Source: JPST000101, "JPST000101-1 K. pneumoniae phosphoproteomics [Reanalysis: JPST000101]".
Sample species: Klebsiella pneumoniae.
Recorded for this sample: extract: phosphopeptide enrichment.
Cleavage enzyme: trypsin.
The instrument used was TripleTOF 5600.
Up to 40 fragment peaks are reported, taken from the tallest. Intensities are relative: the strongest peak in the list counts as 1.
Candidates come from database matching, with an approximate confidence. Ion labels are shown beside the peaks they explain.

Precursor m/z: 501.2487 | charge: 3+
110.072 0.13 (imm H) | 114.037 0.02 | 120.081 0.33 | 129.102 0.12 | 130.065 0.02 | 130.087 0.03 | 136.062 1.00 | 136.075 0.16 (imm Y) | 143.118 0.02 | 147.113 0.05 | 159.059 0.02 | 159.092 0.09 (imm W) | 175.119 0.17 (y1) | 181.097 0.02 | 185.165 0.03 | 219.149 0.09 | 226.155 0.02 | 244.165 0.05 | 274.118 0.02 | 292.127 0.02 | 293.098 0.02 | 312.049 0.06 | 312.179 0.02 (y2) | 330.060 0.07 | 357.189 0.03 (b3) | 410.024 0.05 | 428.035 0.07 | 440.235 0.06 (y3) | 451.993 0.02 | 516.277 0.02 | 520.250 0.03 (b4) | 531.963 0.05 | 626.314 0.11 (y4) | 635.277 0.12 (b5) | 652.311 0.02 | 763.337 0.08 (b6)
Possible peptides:
1. RAEYDQLWQHR | 99%
Mods: none; Molecular formula: C66H96N22O19; Theoretical neutral mass: 1500.7222 Da; Error: +1.4 ppm; Bond coverage: 8 of 10; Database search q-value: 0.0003; Observed mass: 1500.724 Da; Order taken from the database: R1-E3